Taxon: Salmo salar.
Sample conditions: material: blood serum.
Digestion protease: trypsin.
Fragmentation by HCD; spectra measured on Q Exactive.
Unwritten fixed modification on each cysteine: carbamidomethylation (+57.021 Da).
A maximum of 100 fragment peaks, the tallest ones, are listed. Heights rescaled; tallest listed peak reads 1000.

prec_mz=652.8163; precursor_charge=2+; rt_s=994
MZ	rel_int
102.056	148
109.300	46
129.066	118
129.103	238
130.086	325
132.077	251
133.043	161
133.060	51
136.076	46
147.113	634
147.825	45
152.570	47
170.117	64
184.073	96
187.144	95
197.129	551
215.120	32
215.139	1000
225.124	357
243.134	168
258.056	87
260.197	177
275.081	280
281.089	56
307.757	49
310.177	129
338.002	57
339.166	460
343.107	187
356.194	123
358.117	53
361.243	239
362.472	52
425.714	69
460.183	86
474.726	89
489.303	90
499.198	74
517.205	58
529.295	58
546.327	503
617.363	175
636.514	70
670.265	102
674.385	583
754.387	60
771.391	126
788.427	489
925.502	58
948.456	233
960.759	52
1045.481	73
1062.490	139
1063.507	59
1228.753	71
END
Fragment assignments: 102.056 [a1], 129.066 [internal-GA], 129.103 [y1-H2O], 130.086 [y1-NH3], 133.043 [immonium C(cam)], 147.113 [y1], 215.139 [a2], 225.124 [b2-H2O], 243.134 [b2], 260.197 [y2], 275.081 [internal-NC], 339.166 [b3-H2O], 361.243 [y3], 474.726 [y9++], 489.303 [y4], 499.198 [b4-H2O], 517.205 [b4], 529.295 [y5-NH3], 546.327 [y5], 617.363 [y6], 670.265 [b6-H2O], 674.385 [y7], 771.391 [y8-NH3], 788.427 [y8], 948.456 [y9], 1045.481 [y10-NH3], 1062.490 [y10]
Suggested sequence: ELNCNGAGQTIK 0.99
Modifications: only the fixed ones
Mass error: -0.8 ppm
Matched intensity: 73%
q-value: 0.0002
Source protein: Venom factor isoform X1 (LOC106592053, A0ABM3DZ83)
Organism: Salmo salar
Neutral mass: 1303.618 Da